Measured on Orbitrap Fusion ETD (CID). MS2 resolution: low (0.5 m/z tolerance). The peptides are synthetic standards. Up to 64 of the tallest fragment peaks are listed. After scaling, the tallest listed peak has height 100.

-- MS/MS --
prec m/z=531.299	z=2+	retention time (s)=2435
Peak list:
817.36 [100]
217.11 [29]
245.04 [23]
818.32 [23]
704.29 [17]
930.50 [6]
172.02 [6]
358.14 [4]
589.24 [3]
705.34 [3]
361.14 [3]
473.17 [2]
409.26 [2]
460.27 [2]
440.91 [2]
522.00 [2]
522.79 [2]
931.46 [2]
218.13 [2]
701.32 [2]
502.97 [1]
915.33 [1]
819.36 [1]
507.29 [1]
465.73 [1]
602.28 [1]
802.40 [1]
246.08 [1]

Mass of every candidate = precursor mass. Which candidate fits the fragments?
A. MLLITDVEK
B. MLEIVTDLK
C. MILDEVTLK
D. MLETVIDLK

C - MILDEVTLK. Tally of matched b and y ions: 9 for A, 7 for B, 15 for C and 7 for D.

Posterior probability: 99%
Assignments:
y3+	361.14
y5+	589.24
y6+	704.29
y7+	817.36
y8+	930.50
b2+	245.04
b3+	358.14
b4+	473.17
b6+	701.32
a2+	217.11
y6+ M+1	705.34
y7+ M+1	818.32
y8+ M+1	931.46